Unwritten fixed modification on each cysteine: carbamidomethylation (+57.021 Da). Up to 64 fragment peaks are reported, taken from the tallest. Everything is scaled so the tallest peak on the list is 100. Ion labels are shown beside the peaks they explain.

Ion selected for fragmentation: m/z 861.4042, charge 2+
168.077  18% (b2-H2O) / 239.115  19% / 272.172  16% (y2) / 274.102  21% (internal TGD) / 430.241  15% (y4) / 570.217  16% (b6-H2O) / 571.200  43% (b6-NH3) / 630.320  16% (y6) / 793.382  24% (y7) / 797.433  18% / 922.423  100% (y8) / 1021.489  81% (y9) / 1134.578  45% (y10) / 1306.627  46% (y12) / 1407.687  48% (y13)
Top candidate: QGETGDLVEYEAGTPR
Match confidence: 99%
Modifications: none | Formula: C72H112N20O29 | Precursor mass error: +2.0 ppm | Matched intensity: 93% | Neutral mass: 1720.794 Da | Residues whose order the peaks leave open: Q1-E3, G5-D6, E11-A12, G13-T14, P15-R16

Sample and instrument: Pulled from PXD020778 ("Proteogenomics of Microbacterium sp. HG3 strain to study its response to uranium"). The sample was sourced from Microbacterium sp. Sample conditions: strain: HG3. Proteins were proteolysed with trypsin. The mass spectrometer was Q Exactive HF.